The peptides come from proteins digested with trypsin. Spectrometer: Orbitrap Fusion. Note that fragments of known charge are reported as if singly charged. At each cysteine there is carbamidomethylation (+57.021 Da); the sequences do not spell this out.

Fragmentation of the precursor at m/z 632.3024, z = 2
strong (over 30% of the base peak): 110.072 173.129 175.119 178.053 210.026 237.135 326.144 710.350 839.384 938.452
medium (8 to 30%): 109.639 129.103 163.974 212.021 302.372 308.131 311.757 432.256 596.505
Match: TSHVEYDSAVR (99%)
Calculated monoisotopic mass: 1262.5891 Da | Precursor error: +0.9 ppm | Share of listed intensity explained: 56% | Backbone bonds with an ion: 5 of 10 | Measured neutral mass: 1262.590 Da | Residues the ladder does not order: T1-H3, Y6-D7, S8-V10
Fragment matches: 175.12 y1, 432.26 y4, 710.35 y6, 839.38 y7, 938.45 y8, 326.14 b3, 308.13 b3-18, 237.14 internal HV, 110.07 imm(H)